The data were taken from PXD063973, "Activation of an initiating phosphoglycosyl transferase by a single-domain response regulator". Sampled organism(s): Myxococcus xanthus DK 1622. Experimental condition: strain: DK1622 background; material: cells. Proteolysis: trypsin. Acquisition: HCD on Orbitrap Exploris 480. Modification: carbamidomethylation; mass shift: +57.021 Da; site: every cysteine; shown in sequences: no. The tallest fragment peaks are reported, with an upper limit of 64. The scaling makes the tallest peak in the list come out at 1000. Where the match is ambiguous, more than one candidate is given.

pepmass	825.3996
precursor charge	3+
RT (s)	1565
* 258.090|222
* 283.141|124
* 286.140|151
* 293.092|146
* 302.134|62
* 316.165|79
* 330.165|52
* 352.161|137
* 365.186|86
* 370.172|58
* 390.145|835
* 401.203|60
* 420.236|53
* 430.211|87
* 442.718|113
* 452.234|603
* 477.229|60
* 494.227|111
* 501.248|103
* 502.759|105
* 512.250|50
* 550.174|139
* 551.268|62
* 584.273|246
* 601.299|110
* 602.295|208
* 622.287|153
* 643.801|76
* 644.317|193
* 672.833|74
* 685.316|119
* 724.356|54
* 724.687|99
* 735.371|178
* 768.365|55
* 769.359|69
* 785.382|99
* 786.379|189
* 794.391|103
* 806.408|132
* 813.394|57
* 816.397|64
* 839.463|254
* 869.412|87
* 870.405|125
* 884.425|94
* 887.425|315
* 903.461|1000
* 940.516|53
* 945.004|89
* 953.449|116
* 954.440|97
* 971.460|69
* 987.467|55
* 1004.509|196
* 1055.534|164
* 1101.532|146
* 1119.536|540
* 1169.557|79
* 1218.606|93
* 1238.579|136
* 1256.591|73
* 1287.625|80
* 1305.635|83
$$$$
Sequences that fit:
  EGVPFANATPNASVDTPALQEM[Oxidation]AK (confident)
Mods: oxidation on M22
Monoisotopic mass: 2473.1795 Da
Mass error: -1.0 ppm
Explained intensity: 68%
Backbone bonds with an ion: 14 of 23
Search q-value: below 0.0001
Protein match: Myo-inositol-1-phosphate synthase (MXAN_0452, Q1DF51)
Measured neutral mass: 2473.177 Da
Stretches of unproven order: E1-V3, P4-A6, N7-A8, P10-A12, M22-K24
Labelled peaks:
ion	m/z
internal PNA	283.141
b3+	286.140
internal SVD	302.134
internal PFA	316.165
y3+	365.186
internal PNAS	370.172
y8-CH4SO++	420.236
internal PFAN	430.211
y8++	452.234
y4+	494.227
internal PFANA	501.248
y9++	502.759
b5-H2O+	512.250
y10-H2O++	551.268
b6+	601.299
internal PFANAT	602.295
y5+	622.287
y12-H2O++	644.317
y6+	735.371
b8-H2O+	768.365
b8-NH3+	769.359
y15-H2O++	785.382
b8+	786.379
y15++	794.391
y7+	806.408
y8-CH4SO+	839.463
b9-H2O+	869.412
b9-NH3+	870.405
b9+	887.425
y8+	903.461
y9-CH4SO+	940.516
y9+	1004.509
y10-CH4SO+	1055.534
y10-H2O+	1101.532
y10+	1119.536
b12+	1169.557
y11+	1218.606
b13-H2O+	1238.579
b13+	1256.591
y12-H2O+	1287.625
y12+	1305.635